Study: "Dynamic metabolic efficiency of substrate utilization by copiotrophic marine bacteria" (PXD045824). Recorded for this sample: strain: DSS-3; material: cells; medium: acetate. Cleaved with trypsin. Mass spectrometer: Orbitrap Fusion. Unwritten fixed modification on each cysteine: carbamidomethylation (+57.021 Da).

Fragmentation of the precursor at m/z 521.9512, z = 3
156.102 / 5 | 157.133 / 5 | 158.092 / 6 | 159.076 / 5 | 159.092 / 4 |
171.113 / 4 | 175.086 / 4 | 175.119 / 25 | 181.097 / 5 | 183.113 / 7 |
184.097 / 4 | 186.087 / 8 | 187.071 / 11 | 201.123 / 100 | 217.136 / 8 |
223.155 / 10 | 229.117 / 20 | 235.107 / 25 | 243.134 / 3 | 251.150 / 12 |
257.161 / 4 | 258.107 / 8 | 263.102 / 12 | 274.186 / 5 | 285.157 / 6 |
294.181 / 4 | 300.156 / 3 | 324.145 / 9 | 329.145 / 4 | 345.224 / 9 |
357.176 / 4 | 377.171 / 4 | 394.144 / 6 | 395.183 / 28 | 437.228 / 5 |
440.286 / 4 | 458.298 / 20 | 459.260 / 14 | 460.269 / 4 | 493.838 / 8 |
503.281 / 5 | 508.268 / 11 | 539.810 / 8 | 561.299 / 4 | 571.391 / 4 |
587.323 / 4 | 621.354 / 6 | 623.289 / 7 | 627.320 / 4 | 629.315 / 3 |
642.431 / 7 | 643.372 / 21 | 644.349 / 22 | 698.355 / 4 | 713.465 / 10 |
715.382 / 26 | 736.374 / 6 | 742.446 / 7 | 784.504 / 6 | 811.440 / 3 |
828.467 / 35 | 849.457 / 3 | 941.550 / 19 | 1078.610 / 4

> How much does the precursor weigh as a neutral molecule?
Multiplying (m/z − 1.00728) by 3 gives a neutral mass of 1562.832 Da.

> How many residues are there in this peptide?
Residue count: 14.

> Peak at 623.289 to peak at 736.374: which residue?
Here the gap is 113.085, a match for leucine or isoleucine (L/I) with its residue mass of 113.084.

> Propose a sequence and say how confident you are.
* DLAWHILAGQNAVR (prob. 99%)

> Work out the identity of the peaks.
y1-NH3 158.092 | W immonium 159.092 | internal AV 171.113 | y1 175.119 | internal GQ 186.087 | a2 201.123 | internal HI-CO 223.155 | b2 229.117 | internal HI 251.150 | y2-NH3 257.161 | y2 274.186 | internal NAV 285.157 | b3 300.156 | internal WH 324.145 | y3 345.224 | internal AWH 395.183 | internal WHI 437.228 | y4 459.260 | internal LAWH 508.268 | y10++ 539.810 | y5 587.323 | b5 623.289 | y6-NH3 627.320 | y6 644.349 | y7-NH3 698.355 | y7 715.382 | b6 736.374 | y8-NH3 811.440 | y8 828.467 | b7 849.457 | y9 941.550 | y10 1078.610
Probable second peptide in the scan: DFMLENAVGQPTIK (3+, m/z 521.60): b2 263.102 | b3 394.144 | y4 458.298 | y6 643.372 | y7 742.446